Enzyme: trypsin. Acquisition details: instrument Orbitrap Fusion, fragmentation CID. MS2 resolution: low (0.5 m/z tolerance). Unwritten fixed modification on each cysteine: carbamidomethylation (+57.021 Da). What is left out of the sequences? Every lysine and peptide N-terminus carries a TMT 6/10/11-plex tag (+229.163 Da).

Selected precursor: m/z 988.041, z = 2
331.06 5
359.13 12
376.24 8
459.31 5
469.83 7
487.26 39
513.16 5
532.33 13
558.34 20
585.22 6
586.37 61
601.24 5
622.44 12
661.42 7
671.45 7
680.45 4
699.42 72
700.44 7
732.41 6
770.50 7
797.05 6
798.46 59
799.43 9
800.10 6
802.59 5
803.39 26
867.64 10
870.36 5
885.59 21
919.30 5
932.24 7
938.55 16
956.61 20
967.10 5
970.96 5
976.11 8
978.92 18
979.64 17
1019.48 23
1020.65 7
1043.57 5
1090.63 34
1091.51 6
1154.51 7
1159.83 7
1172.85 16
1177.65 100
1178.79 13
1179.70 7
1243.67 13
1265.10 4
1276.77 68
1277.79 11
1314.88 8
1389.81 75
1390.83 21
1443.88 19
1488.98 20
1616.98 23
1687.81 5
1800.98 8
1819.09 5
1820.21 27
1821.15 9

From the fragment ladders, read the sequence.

Precursor m/z 988.041, charge 2+, neutral mass 1974.067 Da.

With water plus a proton (19.018) as the starting point, the y ladder from the C-terminus reads:
y 532.33: +513.31 = a gap that may be K(+229.16) + R (this step gives no order)
y 661.42: +129.09 = E
y 732.41: +70.99 = A
y 803.39: +70.98 = A
y 1019.48: +216.09 = a gap that may be D + T, or E + S (this step gives no order)
y 1090.63: +71.15 = A
y 1177.65: +87.02 = S
y 1276.77: +99.12 = V
y 1389.81: +113.04 = L/I
y 1488.98: +99.17 = V
y 1616.98: +128.00 = Q
The whole peptide (MH+) lies 358.09 above the last y ion, matching E with the terminal +229.16

b series, read from the N-terminus, beginning at a proton (1.007):
b1 359.13: +358.12 = E with the terminal +229.16
b2 487.26: +128.13 = Q
b3 586.37: +99.11 = V
b4 699.42: +113.05 = L/I
b5 798.46: +99.04 = V
b6 885.59: +87.13 = S
b7 956.61: +71.02 = A
b8 1043.57: +86.96 = S
b9 1172.85: +129.28 = E
b10 1243.67: +70.82 = A
b11 1314.88: +71.21 = A
b12 1443.88: +129.00 = E
b14 1687.81: +243.93 = a gap that may be D + E, or F + P, or L/I + M, or M(+15.99) + P (this step gives no order)
b15 1800.98: +113.17 = L/I
Subtract the last b ion from the whole peptide (MH+, less water): 156.08 = R

Combined: EQVLVSASEAAE<243.93>LR. These steps give only the mass of each gap. Each L may be isoleucine.

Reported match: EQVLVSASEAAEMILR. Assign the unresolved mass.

243.93 = MI (calculated 244.125)
Calculated mass 1974.066 Da; observed 1974.067 Da.

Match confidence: confident, 99%
Assigned peaks: y4 = 532.33, y5 +E = 661.42, y6 +A = 732.41, y7 +A = 803.39, y9 +SE = 1019.48, y10 +A = 1090.63, y11 +S = 1177.65, y12 +V = 1276.77, y13 +L = 1389.81, y14 +V = 1488.98, y15 +Q = 1616.98, b1 +E = 359.13, b2 +Q = 487.26, b3 +V = 586.37, b4 +L = 699.42, b5 +V = 798.46, b6 +S = 885.59, b7 +A = 956.61, b8 +S = 1043.57, b9 +E = 1172.85, b10 +A = 1243.67, b11 +A = 1314.88, b12 +E = 1443.88, b14 +MI = 1687.81, b15 +L = 1800.98, y15-H2O++ = 800.10, b6-H2O = 867.64, b7-H2O = 938.55, b9-H2O = 1154.51, a2 = 459.31, a3 = 558.34, a4 = 671.45, a5 = 770.50, parent-H2O++ = 978.92, b4 13C = 700.44, b5 13C = 799.43, y9 13C = 1020.65, y10 13C = 1091.51, y11 13C = 1178.79, y12 13C = 1277.79, y13 13C = 1390.83